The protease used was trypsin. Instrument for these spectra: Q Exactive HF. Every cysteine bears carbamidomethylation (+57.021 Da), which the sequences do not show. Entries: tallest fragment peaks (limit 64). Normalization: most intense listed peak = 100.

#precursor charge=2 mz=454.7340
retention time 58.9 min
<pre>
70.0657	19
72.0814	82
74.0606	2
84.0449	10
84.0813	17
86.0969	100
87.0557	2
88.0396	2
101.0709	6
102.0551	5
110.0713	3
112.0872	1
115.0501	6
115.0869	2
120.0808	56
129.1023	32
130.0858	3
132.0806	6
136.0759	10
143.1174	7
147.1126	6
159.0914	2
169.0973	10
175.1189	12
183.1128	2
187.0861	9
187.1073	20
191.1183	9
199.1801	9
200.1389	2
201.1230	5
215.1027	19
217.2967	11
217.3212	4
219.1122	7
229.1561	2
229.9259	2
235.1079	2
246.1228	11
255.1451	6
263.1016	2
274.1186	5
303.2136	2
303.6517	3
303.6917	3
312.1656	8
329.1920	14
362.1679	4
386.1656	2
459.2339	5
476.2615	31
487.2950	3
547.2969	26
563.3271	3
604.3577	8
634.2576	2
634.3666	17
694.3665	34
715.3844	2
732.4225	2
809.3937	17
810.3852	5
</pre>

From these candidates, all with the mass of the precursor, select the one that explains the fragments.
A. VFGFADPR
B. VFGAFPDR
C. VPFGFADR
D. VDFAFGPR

Result: D, VDFAFGPR.

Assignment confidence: 0.99
Identified fragments: 70.0657 = imm P; 72.0814 = imm V; 88.0396 = imm D; 112.0872 = imm R-NH3; 120.0808 = imm F; 175.1189 = y1; 187.1073 = a2; 191.1183 = int FA-CO; 215.1027 = b2; 219.1122 = int FA; 235.1079 = int DF-CO; 255.1451 = y2-NH3; 263.1016 = int DF; 312.1656 = y3-NH3; 329.1920 = y3; 362.1679 = b3; 459.2339 = y4-NH3; 476.2615 = y4; 547.2969 = y5; 694.3665 = y6; 809.3937 = y7